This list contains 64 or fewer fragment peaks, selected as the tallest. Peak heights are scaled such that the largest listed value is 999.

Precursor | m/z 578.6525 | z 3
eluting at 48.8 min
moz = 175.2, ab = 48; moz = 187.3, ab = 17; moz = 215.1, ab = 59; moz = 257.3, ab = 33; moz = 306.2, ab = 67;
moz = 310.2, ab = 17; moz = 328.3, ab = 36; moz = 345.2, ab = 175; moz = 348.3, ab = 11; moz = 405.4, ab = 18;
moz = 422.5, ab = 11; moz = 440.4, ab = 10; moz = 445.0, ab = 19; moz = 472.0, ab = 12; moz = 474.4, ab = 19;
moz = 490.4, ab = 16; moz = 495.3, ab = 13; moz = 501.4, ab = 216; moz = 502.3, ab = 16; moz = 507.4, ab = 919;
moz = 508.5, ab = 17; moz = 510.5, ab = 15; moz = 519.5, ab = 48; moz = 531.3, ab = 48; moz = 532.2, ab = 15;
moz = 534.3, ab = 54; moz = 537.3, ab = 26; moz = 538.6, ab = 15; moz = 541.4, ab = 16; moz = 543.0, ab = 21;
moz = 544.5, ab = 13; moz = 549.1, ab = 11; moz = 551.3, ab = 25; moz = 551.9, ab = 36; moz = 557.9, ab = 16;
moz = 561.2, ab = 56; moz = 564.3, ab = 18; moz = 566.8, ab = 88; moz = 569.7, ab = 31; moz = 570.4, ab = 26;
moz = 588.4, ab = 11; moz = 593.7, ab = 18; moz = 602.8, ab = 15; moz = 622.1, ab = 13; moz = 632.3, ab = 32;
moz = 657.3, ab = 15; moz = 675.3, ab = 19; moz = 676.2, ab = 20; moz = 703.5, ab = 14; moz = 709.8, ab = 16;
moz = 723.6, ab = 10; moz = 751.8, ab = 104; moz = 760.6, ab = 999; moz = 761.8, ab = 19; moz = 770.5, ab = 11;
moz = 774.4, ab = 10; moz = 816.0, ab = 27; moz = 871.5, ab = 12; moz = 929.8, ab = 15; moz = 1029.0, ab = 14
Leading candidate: LTPALHPMVAATGDALR
Probability: 0.99
Formula: C76H128N22O22S
Calculated monoisotopic mass: 1732.9294 Da
Error: +3.6 ppm
Bonds covered: 5 of 16
Assignments:
175.2 → y1 +R
531.3 → y5
632.3 → y6 +T
551.3 → y11(2+)
760.6 → y15(2+)
215.1 → b2 +LT
501.4 → y15-H2O(3+)
507.4 → y15(3+) or b10-H2O(2+)
751.8 → y15-H2O(2+) or y15-NH3(2+)
532.2 → y5 isotope

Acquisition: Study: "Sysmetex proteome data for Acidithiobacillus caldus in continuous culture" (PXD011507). Sample origin: Acidithiobacillus caldus. The sample: strain: DSM 8584; genome: GCF_000175575.2; setting: axenic continuous culture, 38 °C; medium: Mackintosh basal salt medium with 5 mM potassium tetrathionate, pH 2.0. Peptides were generated by digestion with trypsin. Instrument: LTQ Orbitrap Elite, CID. Fragment m/z values are accurate only to about 0.5.